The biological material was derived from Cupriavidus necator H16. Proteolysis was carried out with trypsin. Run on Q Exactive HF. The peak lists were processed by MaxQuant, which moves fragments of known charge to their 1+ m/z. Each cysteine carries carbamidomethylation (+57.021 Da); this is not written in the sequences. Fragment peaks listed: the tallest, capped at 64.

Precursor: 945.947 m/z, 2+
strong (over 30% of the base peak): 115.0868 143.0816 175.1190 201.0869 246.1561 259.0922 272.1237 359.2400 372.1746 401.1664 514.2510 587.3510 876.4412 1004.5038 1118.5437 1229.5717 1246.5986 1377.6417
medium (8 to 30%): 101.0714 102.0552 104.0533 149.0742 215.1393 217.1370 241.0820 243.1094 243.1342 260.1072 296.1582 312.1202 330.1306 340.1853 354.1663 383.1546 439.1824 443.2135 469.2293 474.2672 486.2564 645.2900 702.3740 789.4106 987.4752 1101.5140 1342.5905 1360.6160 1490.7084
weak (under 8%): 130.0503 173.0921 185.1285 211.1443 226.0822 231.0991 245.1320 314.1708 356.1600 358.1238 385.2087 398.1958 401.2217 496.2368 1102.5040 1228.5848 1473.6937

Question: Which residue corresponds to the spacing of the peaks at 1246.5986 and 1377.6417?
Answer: The gap comes to 131.0431. The residue that fits is methionine (M), residue mass 131.0405.

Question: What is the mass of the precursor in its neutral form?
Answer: The neutral mass is 1889.879 Da, from (m/z − 1.00728) × 2.

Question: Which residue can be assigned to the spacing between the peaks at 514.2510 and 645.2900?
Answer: Taking the difference yields 131.0390, in agreement with methionine (M), residue mass 131.0405.

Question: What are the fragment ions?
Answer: 101.0714 [imm Q] | 102.0552 [imm E] | 104.0533 [imm M] | 115.0868 [a2] | 143.0816 [b2] | 173.0921 [int(AE-CO)] | 175.1190 [y1] | 185.1285 [int(LA)] | 201.0869 [int(AE)] | 215.1393 [int(EL-CO)] | 217.1370 [int(LM-CO)] | 231.0991 [int(EE-CO)] | 241.0820 [int(EE-H2O)] | 243.1094 [int(QN)] | 243.1342 [int(EL)] | 245.1320 [int(LM)] | 246.1561 [y2] | 259.0922 [int(EE)] | 260.1072 [int(MQ)] | 272.1237 [b3] | 312.1202 [int(AEE-H2O)] | 330.1306 [int(AEE)] | 354.1663 [int(EEL-H2O)] | 359.2400 [y3] | 372.1746 [int(EEL)] | 383.1546 [b4-H2O] | 401.1664 [b4] | 443.2135 [int(AEEL)] | 474.2672 [y4] | 486.2564 [a5] | 496.2368 [b5-H2O] | 514.2510 [b5] | 587.3510 [y5] | 645.2900 [b6] | 702.3740 [y6] | 789.4106 [y7] | 876.4412 [y8] | 987.4752 [y9-NH3] | 1004.5038 [y9] | 1101.5140 [y10-NH3] | 1118.5437 [y10] | 1228.5848 [y11-H2O] | 1229.5717 [y11-NH3] | 1246.5986 [y11] | 1360.6160 [y12-NH3] | 1377.6417 [y12] | 1473.6937 [y13-NH3]

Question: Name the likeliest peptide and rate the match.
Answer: AAEELMQNQSSDLDLAR
Probability: 99%
Other possibilities: none